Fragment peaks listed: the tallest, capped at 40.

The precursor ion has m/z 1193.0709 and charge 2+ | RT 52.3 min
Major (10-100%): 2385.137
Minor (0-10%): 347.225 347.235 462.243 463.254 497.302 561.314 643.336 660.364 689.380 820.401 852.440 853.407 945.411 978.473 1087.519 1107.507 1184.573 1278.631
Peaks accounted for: y3 +TVK = 347.225, y4 +D = 462.243, y5 +V = 561.314, y6 +Q = 689.380, y7 +Y = 852.440, y11 = 1278.631, b5 = 497.302, b6 +Y = 660.364, b7 +C(cam) = 820.401, b9 +SA = 978.473, b10 +E = 1107.507, b6-NH3 = 643.336, prec-NH3²⁺ = 1184.573, prec = 2385.137
Match: NVGLLYC(cam)SAEPNSQYQVDTVK, very likely, 90%
Modifications: carbamidomethylation on C7
Molecular formula: C103H161N27O36S
Calculated mass: 2384.1318 Da
Precursor mass error: -1.9 ppm
Bond coverage: 10 of 20
Precursor neutral mass: 2384.127 Da
Order not fixed by the main ion series: N1-L5, S8-A9, P11-Q14, T19-K21

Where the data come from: Digestion of the proteins employed trypsin.